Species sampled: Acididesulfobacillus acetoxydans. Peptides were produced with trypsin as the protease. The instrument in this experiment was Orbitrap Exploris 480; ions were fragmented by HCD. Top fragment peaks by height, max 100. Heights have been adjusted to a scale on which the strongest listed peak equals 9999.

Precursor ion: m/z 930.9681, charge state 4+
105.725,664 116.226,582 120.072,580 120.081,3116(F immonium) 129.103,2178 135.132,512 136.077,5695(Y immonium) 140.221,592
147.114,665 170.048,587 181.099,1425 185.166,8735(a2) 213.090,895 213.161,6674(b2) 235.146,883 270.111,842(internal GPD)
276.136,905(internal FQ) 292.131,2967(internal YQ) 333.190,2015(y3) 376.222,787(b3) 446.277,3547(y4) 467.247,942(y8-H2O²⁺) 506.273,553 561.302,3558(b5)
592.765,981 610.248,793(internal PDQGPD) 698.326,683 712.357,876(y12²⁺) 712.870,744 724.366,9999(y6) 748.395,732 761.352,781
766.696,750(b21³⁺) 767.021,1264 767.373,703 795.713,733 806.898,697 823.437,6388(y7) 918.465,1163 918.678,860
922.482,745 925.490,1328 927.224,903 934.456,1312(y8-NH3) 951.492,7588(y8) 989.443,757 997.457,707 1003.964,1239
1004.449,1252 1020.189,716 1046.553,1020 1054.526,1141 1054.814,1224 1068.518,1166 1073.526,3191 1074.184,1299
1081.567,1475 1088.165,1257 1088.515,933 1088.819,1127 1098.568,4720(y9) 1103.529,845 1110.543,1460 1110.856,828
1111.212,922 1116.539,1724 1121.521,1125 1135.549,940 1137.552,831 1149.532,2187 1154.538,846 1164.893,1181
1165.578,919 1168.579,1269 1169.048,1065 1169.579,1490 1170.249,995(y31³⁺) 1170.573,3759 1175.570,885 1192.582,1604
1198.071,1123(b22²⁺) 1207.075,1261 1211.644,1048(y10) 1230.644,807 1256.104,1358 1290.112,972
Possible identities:
1. LVYQGSYDDAFNKLKASPDQGPDLFQVYDIGTR | 0.90
Modified residues: none | Formula: C168H250N42O54 | Precursor mass error: +8.7 ppm | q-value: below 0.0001 | From protein: Bacterial extracellular solute-binding protein (DEACI_1310, A0A8S0XVX2) | Residues: 73-105 | Species: Acididesulfobacillus acetoxydans | Observed mass: 3719.843 Da